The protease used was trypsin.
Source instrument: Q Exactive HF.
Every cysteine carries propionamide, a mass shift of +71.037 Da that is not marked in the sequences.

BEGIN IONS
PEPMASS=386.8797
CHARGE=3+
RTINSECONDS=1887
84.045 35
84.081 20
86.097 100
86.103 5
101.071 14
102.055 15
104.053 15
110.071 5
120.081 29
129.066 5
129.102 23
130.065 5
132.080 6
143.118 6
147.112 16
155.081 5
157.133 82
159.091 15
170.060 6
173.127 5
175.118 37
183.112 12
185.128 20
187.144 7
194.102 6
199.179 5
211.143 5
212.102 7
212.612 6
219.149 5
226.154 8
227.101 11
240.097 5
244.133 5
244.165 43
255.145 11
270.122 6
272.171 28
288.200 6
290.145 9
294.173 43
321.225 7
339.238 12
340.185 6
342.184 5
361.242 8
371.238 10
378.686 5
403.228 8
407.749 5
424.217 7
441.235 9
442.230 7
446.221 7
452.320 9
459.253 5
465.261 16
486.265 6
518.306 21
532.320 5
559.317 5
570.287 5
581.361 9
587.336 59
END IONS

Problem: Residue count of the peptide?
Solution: Number of residues: 10.

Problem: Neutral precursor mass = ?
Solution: Result 1157.617 Da; calc: (m/z − 1.00728) × 3.

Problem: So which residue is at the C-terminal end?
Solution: Arginine, i.e. R.

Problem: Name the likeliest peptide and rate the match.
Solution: KDPTQAFVPR (confidence 0.99)

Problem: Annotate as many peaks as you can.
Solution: {"175.118": "y1", "84.045": "imm Q-NH3", "120.081": "imm F", "272.171": "y2", "518.306": "y4", "84.081": "imm K-NH3", "101.071": "imm Q", "227.101": "b2-NH3", "255.145": "y2-NH3", "371.238": "y3", "424.217": "b4-H2O", "442.230": "b4", "212.612": "b4-H2O++", "570.287": "b5"}

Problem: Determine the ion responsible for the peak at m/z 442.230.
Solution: The m/z 442.230 peak is b4, meaning the first 4 residues (KDPT), charge 1+.

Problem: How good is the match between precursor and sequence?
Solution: The calculated value is m/z 386.8804, and the resulting error is -1.8 ppm.